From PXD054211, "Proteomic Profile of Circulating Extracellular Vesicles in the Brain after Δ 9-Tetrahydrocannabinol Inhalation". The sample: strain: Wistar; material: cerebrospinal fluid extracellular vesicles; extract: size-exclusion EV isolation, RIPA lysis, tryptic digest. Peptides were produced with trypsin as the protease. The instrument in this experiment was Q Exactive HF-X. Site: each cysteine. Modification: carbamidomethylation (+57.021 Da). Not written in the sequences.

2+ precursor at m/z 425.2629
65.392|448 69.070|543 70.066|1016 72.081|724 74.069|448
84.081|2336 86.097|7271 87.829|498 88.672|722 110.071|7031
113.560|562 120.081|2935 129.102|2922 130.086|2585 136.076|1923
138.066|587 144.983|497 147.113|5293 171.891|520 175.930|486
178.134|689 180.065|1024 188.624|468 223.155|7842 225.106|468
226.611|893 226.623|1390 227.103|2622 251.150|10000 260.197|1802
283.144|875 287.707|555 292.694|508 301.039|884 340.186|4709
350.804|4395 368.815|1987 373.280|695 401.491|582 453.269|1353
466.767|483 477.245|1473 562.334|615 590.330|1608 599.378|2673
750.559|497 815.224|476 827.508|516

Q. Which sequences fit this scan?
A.
1) HLPEIIK - 0.95

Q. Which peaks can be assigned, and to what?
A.
70.066 imm(P)
84.081 imm(K-NH3)
86.097 imm(L/I)
110.071 imm(H)
129.102 y1-H2O
130.086 y1-NH3
147.113 y1
223.155 a2
227.103 int PE
251.150 b2
260.197 y2
340.186 int LPE
373.280 y3
453.269 int LPEI
477.245 b4
562.334 a5
590.330 b5
599.378 y5

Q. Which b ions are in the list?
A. b2, b4 and b5.

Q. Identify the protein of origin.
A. Spectrin alpha chain, erythrocytic 1 (Spta1, D4A678), residues 2129 to 2135.

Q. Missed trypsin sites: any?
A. It has none.

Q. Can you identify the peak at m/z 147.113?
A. The peak at m/z 147.113 is the ion y1, which here means the last residue (K), charge 1+.